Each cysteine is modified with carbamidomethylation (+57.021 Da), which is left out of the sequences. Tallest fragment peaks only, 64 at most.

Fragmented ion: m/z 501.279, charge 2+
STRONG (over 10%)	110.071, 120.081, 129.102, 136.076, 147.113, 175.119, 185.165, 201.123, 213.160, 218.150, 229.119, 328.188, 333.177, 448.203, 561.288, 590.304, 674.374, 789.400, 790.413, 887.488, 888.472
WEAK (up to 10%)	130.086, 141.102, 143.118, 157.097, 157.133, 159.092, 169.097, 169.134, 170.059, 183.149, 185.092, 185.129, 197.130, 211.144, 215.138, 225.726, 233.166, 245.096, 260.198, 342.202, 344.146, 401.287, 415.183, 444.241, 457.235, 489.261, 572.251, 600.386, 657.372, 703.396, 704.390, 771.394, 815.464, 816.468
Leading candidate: LVDLLDDAK, probability 99%
Mods: none
Intensity explained: 63%
From protein: arginine--tRNA ligase (LOC101261392, A0A3Q7J2Z9)
What each peak is: 129.102 = y1-H2O+, 130.086 = y1-NH3+, 147.113 = y1+, 185.165 = a2+, 201.123 = y2-NH3+, 213.160 = b2+, 218.150 = y2+, 229.119 = int(DL), 328.188 = b3+, 333.177 = y3+, 342.202 = int(DLL), 344.146 = int(LDD), 415.183 = int(LDDA), 448.203 = y4+, 561.288 = y5+, 674.374 = y6+, 771.394 = y7-H2O+, 789.400 = y7+, 888.472 = y8+

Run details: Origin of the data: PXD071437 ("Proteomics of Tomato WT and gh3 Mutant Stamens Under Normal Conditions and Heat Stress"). Source organism: Solanum lycopersicum. Experimental condition: strain: Micro-Tom; material: stamens from 10 mm floral buds. Peptides were produced with trypsin as the protease. Run on Q Exactive.